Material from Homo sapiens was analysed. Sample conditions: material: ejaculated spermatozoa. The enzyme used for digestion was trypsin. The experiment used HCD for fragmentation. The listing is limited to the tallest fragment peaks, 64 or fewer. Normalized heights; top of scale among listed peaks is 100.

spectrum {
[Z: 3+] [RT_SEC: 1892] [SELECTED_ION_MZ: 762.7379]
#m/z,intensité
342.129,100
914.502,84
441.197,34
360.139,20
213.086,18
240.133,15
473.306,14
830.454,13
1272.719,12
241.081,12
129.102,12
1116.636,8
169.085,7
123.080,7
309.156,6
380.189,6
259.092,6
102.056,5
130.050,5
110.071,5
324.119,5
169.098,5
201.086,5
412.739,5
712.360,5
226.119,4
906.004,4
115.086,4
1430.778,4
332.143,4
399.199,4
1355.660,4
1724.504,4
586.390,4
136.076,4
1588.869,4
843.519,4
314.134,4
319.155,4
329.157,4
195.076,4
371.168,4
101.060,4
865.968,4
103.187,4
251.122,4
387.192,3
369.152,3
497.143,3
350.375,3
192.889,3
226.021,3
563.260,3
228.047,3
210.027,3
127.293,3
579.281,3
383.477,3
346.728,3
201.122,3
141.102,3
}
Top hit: [+42.0106]-SETVPAASASAGVAAMEKLPTKK, 0.99
Modifications: acetylation on the N-terminus
Elemental formula: C98H168N26O34S
Mass error: -0.8 ppm
Matched intensity: 68%
Protein: Histone H1t (H1-6, P22492)
Position in protein: 2-24
Species: Homo sapiens
Observed mass: 2285.192 Da
Fragment annotation: 342.129 b3-H2O; 914.502 y19²⁺; 441.197 b4-H2O; 360.139 b3; 240.133 PAA internal; 473.306 y4; 830.454 y17²⁺; 1272.719 y12; 241.081 b2-H2O; 129.102 y1-H2O; 1116.636 y10; 259.092 b2; 102.056 a1; 130.050 b1; 169.098 PA internal; 332.143 a3; 586.390 y5; 1588.869 y16; 843.519 y7; 865.968 y18²⁺; 201.122 TV internal; 141.102 PA-CO internal